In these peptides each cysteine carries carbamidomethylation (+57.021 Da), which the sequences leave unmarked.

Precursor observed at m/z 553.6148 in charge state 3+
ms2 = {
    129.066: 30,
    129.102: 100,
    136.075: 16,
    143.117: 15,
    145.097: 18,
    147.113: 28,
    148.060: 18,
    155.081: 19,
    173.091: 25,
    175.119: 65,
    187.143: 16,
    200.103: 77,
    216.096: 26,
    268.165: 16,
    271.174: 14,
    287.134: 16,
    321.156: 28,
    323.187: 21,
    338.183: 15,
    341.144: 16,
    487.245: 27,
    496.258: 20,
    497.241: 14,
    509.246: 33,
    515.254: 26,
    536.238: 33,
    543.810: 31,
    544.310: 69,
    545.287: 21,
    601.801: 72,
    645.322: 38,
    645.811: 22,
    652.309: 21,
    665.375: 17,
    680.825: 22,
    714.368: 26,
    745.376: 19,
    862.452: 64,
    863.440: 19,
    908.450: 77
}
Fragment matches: {"y1 +R": 175.119, "y5": 515.254, "y6 +H": 652.309, "y8 +PL": 862.452, "y11++ +PDQ": 601.801, "y12++ +S": 645.322, "y13++ +A": 680.825, "b2 +GA": 129.066, "b3 +A": 200.103, "y2-NH3": 287.134, "y5-H2O": 497.241, "y9-NH3++": 487.245, "int PDQ": 341.144}
Peptide: GAAVASPDQPLHGGPER
Conf.: 99%
Next best: none found
Precursor mass error: +3.2 ppm; Share of listed intensity explained: 39%; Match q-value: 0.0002; Order not fixed by the main ion series: G1-A2, P7-Q9, P10-L11, G13-E16

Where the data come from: The digestion used trypsin. Fragmentation by HCD; spectra measured on LTQ Orbitrap Elite.